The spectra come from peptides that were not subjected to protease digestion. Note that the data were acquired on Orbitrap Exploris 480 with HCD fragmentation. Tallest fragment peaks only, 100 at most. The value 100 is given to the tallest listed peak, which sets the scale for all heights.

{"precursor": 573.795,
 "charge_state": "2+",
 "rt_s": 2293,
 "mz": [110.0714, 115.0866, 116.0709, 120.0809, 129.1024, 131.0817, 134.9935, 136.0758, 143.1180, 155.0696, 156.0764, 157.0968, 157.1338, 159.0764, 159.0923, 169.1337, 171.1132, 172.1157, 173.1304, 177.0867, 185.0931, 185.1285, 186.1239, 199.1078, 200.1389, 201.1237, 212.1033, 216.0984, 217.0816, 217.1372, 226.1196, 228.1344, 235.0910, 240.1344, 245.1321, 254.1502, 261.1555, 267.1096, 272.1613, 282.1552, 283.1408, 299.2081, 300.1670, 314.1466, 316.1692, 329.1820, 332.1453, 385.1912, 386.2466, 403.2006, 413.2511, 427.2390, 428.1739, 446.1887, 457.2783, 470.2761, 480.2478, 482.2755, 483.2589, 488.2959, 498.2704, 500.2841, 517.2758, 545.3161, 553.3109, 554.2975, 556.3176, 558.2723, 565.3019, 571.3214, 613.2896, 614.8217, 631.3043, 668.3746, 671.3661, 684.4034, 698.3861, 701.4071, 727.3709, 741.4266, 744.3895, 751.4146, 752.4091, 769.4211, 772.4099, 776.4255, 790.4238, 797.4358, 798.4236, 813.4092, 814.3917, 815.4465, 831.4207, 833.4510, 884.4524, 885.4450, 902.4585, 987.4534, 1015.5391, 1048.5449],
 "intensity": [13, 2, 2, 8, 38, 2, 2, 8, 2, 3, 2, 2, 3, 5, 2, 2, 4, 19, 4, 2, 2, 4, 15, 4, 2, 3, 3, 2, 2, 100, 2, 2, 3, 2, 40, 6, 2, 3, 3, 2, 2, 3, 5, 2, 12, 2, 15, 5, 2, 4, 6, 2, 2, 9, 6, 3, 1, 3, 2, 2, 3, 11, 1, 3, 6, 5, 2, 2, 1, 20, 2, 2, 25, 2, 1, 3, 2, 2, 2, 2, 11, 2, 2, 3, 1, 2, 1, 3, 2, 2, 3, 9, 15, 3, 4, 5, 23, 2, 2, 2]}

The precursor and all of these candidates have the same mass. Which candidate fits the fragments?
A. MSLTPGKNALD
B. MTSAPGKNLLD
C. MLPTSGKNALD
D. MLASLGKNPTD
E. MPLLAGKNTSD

MLASLGKNPTD, candidate D. Number of matched b and y ions: 1 for A, 1 for B, 4 for C, 13 for D and 2 for E.

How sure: 99%
Peak annotations: 235.0910: y2, 332.1453: y3, 446.1887: y4, 631.3043: y6, 744.3895: y7, 831.4207: y8, 902.4585: y9, 1015.5391: y10, 245.1321: b2, 316.1692: b3, 403.2006: b4, 701.4071: b7, 815.4465: b8, 217.0816: y2-H2O, 428.1739: y4-H2O, 613.2896: y6-H2O, 813.4092: y8-H2O, 814.3917: y8-NH3, 884.4524: y9-H2O, 385.1912: b4-H2O, 498.2704: b5-H2O, 797.4358: b8-H2O, 798.4236: b8-NH3, 217.1372: a2, 131.0817: int(AS-CO), 143.1180: int(LG-CO), 157.1338: int(LA-CO), 159.0764: int(AS), 171.1132: int(LG), 173.1304: int(SL-CO), 185.1285: int(LA), 186.1239: int(GK), 199.1078: int(PT), 201.1237: int(SL), 212.1033: int(NP), 254.1502: int(LAS-H2O), 272.1613: int(LAS), 299.2081: int(LGK), 300.1670: int(GKN), 329.1820: int(ASLG), 413.2511: int(LGKN)